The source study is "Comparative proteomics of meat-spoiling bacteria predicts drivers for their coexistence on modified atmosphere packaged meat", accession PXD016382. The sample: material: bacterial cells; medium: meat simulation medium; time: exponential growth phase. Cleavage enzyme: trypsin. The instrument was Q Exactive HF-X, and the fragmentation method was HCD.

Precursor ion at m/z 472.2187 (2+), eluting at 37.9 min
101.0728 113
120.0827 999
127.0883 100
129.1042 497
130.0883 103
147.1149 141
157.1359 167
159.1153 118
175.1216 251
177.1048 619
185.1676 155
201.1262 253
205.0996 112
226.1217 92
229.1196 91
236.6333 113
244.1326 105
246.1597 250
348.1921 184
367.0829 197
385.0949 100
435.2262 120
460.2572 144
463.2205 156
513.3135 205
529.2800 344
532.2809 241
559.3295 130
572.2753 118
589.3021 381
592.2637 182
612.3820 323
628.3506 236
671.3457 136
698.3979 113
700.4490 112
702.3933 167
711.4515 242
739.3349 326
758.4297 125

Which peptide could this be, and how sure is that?
GFFEDSNK
Chance of being right: 0.99

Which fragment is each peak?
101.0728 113 unassigned
120.0827 999 immonium F
127.0883 100 unassigned
129.1042 497 y1-H2O
130.0883 103 y1-NH3
147.1149 141 y1
157.1359 167 unassigned
159.1153 118 unassigned
175.1216 251 unassigned
177.1048 619 a2
185.1676 155 unassigned
201.1262 253 unassigned
205.0996 112 b2
226.1217 92 unassigned
229.1196 91 unassigned
236.6333 113 unassigned
244.1326 105 y2-NH3
246.1597 250 unassigned
348.1921 184 y3
367.0829 197 unassigned
385.0949 100 unassigned
435.2262 120 unassigned
460.2572 144 unassigned
463.2205 156 y4
513.3135 205 unassigned
529.2800 344 unassigned
532.2809 241 unassigned
559.3295 130 unassigned
572.2753 118 unassigned
589.3021 381 unassigned
592.2637 182 y5
612.3820 323 unassigned
628.3506 236 unassigned
671.3457 136 unassigned
698.3979 113 unassigned
700.4490 112 unassigned
702.3933 167 unassigned
711.4515 242 unassigned
739.3349 326 y6
758.4297 125 unassigned

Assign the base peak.
The peak at m/z 120.0827 is the ion immonium F, which here means the immonium ion of phenylalanine.

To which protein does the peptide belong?
DUF1027 domain-containing protein (BTBSAS_10106, A0A1D2LL36, Brochothrix thermosphacta), residues 51 to 58.

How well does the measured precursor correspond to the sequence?
From the calculated m/z, 472.2114, an error of +15.4 ppm follows.

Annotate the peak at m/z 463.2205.
m/z 463.2205 represents y4, namely the last 4 residues (DSNK), charge 1+.